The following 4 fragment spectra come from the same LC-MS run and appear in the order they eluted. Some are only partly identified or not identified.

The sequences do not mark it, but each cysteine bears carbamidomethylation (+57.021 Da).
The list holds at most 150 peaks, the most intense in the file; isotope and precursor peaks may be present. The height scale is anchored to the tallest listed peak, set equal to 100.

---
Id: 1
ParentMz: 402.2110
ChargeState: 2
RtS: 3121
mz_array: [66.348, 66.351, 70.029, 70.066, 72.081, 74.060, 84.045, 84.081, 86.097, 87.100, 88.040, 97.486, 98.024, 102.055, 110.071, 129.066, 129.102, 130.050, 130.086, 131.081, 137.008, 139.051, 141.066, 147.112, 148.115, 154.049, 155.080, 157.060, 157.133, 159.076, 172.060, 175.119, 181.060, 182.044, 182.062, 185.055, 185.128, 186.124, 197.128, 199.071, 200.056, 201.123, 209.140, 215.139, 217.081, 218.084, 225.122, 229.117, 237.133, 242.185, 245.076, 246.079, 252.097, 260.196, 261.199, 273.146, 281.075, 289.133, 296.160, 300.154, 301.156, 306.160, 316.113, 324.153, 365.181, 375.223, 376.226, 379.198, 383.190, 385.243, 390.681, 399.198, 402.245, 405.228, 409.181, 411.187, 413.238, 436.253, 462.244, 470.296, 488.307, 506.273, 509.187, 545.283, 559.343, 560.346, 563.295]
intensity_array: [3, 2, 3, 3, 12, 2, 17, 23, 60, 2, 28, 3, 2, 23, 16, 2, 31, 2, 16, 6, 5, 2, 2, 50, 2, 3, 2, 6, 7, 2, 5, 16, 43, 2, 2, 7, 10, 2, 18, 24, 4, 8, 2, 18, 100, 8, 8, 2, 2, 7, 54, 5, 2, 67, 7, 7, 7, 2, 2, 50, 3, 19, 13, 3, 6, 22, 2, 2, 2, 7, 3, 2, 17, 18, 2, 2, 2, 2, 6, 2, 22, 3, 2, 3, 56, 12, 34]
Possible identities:
* DEALDIK [0.70]
Peak annotations:
  84.045 imm. E-H2O
  84.081 imm. K-NH3
  86.097 imm. L/I
  87.100 imm. L/I isotope
  88.040 a1
  102.055 imm. E
  129.102 y1-H2O
  130.086 y1-NH3
  147.112 y1
  148.115 y1 isotope
  157.133 int. AL-CO
  185.128 int. AL
  201.123 int. LD-CO
  217.081 a2
  218.084 a2 isotope
  229.117 int. LD
  242.185 y2-H2O
  245.076 b2
  246.079 b2 isotope
  260.196 y2
  261.199 y2 isotope
  300.154 int. ALD
  301.156 int. ALD isotope
  316.113 b3
  375.223 y3
  376.226 y3 isotope
  411.187 b4-H2O
  413.238 int. ALDI
  470.296 y4-H2O
  488.307 y4
  559.343 y5
  560.346 y5 isotope

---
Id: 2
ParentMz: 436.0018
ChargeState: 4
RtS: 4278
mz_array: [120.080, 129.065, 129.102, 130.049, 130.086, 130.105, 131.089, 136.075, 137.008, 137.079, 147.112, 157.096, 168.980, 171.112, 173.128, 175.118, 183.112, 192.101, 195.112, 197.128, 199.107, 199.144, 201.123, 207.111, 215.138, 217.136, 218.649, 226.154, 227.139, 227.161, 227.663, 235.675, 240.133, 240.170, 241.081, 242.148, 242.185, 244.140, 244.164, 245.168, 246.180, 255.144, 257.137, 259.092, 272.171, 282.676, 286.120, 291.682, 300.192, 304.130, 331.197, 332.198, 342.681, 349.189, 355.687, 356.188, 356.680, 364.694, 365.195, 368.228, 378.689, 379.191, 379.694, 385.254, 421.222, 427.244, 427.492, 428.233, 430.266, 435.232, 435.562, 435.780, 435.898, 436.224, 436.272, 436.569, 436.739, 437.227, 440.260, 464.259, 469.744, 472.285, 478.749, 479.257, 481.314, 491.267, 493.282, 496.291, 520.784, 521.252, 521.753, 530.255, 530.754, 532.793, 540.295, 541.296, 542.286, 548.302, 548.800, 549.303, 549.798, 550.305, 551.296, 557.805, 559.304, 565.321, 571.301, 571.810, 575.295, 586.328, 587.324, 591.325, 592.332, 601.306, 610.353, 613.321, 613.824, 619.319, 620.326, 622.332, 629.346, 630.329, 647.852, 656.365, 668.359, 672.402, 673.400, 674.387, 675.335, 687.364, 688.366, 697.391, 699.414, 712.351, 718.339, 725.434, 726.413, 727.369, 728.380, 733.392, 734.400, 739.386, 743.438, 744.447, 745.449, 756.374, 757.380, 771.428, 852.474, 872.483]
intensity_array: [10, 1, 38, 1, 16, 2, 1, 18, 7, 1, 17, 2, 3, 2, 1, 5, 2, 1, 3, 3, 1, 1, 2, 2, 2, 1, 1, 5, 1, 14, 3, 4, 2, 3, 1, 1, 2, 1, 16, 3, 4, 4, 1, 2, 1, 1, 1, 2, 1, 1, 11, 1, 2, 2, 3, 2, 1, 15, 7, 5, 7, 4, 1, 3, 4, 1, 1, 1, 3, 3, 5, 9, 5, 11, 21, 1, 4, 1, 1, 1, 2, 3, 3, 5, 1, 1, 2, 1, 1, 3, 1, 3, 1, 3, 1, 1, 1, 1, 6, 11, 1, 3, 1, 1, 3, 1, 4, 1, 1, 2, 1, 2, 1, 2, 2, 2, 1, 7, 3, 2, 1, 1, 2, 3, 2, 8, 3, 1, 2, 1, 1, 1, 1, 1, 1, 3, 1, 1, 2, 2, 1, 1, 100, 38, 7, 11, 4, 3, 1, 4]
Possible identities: unknown

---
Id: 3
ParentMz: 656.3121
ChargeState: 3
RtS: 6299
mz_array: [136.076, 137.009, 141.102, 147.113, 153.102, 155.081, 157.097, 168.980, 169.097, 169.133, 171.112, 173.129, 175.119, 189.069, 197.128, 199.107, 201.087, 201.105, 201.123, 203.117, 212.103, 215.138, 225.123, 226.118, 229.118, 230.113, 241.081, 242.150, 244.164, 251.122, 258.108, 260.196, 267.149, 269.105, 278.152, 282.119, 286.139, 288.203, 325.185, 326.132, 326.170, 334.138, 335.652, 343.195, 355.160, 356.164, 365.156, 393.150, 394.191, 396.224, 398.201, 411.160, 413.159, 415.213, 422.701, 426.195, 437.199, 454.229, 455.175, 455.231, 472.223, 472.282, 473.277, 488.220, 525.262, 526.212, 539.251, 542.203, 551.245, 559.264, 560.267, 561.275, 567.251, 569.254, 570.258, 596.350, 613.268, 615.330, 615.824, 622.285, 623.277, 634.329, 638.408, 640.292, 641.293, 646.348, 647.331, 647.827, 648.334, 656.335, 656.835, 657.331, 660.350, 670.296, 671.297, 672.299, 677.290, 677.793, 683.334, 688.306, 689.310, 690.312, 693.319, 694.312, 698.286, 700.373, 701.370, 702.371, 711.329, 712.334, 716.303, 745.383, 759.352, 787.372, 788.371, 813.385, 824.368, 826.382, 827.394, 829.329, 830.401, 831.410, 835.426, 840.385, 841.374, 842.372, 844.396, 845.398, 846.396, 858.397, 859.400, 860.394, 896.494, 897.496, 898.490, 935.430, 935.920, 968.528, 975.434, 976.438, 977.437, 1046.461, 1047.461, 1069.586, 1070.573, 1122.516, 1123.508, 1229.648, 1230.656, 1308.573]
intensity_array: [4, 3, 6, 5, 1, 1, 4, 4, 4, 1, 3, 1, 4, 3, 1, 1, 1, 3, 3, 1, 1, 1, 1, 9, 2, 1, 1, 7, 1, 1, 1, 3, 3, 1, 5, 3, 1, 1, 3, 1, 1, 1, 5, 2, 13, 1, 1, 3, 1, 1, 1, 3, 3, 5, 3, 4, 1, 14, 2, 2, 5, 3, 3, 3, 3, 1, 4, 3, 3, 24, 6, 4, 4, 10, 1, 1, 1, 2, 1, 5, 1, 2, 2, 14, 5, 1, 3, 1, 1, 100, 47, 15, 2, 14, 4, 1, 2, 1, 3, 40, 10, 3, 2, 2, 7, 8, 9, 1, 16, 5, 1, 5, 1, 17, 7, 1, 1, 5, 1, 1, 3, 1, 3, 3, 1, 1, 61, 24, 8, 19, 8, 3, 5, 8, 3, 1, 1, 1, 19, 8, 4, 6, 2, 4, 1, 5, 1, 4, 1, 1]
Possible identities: not identified

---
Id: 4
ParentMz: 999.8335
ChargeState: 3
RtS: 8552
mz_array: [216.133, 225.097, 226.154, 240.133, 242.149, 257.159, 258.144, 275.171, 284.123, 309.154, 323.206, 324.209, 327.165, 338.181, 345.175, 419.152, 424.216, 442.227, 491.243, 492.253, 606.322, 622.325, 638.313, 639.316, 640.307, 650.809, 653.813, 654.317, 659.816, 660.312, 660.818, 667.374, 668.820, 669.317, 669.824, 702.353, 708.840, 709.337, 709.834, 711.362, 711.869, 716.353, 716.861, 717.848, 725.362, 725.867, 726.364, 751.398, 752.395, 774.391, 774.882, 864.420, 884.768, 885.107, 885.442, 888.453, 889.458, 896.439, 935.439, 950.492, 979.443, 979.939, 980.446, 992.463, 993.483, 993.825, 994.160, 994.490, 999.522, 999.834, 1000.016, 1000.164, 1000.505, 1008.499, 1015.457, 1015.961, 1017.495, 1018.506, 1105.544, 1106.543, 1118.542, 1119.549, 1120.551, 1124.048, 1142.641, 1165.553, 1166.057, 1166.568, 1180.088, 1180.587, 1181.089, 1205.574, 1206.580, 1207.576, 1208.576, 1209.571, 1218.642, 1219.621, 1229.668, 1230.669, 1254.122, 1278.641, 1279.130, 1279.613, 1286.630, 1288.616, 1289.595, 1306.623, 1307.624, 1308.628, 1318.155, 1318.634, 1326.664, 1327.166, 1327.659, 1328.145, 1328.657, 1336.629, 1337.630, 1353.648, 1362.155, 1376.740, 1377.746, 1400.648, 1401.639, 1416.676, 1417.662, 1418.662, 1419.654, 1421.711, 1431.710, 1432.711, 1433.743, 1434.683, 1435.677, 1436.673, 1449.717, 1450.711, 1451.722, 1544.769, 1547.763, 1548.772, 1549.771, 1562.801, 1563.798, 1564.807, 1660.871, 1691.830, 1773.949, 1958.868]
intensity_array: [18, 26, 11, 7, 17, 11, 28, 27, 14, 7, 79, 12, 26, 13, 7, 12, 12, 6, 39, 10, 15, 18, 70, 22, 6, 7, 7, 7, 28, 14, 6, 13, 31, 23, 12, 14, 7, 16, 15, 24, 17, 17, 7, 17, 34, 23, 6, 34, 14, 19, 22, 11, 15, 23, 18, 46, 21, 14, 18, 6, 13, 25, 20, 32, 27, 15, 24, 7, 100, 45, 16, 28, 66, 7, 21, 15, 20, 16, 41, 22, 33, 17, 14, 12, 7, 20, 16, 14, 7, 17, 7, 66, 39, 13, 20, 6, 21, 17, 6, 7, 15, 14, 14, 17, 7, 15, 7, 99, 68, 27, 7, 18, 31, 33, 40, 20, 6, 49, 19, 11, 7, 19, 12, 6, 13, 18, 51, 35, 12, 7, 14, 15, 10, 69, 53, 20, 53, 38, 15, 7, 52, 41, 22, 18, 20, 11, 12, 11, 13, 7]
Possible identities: unknown
Part of the spectrum fits: ESKPPKPADEEAGIIQTSTEHIFSEQK/3 at m/z 999.50, with y2 275.171, b3 345.175, b4 442.227, y4 491.243, y5 638.313, b6 667.374, y6 751.398, y7 888.453, b9 950.492, y8 1017.495, y9 1118.542, y10 1205.574, b11 1208.576, b12 1279.613, y11 1306.623, y12 1434.683, b14 1449.717, y13 1547.763, b15 1562.801

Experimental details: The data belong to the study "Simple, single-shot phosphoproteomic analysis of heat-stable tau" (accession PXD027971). Species in the dataset: Macaca mulatta and Rattus norvegicus. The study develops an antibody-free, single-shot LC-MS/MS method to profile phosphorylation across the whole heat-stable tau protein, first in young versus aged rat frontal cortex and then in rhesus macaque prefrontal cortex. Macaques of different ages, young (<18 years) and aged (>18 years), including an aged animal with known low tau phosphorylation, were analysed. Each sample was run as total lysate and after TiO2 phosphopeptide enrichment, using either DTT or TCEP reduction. The sample: material: dorsolateral prefrontal cortex; time: 15.5 years of age; age group: young; extract: heat-stable fraction, total lysate (unenriched). Cleavage enzyme: trypsin. MS/MS acquired on Q Exactive.